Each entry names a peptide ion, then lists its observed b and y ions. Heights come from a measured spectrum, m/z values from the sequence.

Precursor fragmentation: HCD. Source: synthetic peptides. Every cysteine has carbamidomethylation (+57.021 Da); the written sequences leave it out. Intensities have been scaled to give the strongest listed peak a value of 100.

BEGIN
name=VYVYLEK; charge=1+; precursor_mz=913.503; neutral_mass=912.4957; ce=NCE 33
(263.14, 100) "b_2+"
(362.21, 68) "b_3+"
(552.30, 35) "y_4+"
(389.24, 27) "y_3+"
(276.16, 19) "y_2+"
(651.37, 15) "y_5+"
(525.27, 13) "b_4+"
(147.11, 10) "y_1+"
(814.43, 5) "y_6+"
(638.35, 4) "b_5+"
(767.40, 2) "b_6+"
END

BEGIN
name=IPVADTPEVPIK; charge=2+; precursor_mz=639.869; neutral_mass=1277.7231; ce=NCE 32
(583.33, 100) "y_11++"
(357.25, 89) "y_3+"
(969.53, 85) "y_9+"
(211.14, 52) "b_2+"
(1068.59, 37) "y_10+"
(682.41, 31) "y_6+"
(147.11, 29) "y_1+"
(783.46, 29) "y_7+"
(898.49, 27) "y_8+"
(456.32, 20) "y_4+"
(310.21, 13) "b_3+"
(1165.65, 11) "y_11+"
(496.28, 9) "b_5+"
(922.49, 9) "b_9+"
(381.25, 8) "b_4+"
(823.42, 8) "b_8+"
(597.32, 6) "b_6+"
(260.20, 5) "y_2+"
(1019.54, 2) "b_10+"
END

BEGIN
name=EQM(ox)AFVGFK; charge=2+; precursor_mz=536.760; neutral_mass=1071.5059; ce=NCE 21
(351.20, 100) "y_3+"
(450.27, 52) "y_4+"
(668.38, 49) "y_6+"
(597.34, 47) "y_5+"
(815.41, 43) "y_7+"
(408.21, 33) "y_7++"
(147.11, 15) "y_1+"
(258.11, 12) "b_2+"
(294.18, 9) "y_2+"
(472.24, 6) "y_8++"
(405.14, 3) "b_3+"
(623.25, 2) "b_5+"
(722.32, 2) "b_6+"
(476.18, 1) "b_4+"
(926.41, 1) "b_8+"
END

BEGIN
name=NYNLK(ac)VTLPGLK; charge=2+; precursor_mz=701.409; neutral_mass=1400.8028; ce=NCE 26
(414.27, 100) "y_4+"
(727.47, 98) "y_7+"
(897.58, 98) "y_8+"
(1124.70, 76) "y_10+"
(278.11, 71) "b_2+"
(628.40, 65) "y_6+"
(1010.66, 56) "y_9+"
(392.16, 43) "b_3+"
(505.24, 27) "b_4+"
(562.86, 18) "y_10++"
(527.36, 17) "y_5+"
(675.35, 17) "b_5+"
(774.41, 11) "b_6+"
(505.83, 9) "y_9++"
(147.11, 8) "y_1+"
(644.39, 8) "y_11++"
(449.29, 7) "y_8++"
(875.46, 6) "b_7+"
(317.22, 4) "y_3+"
(260.20, 1) "y_2+"
END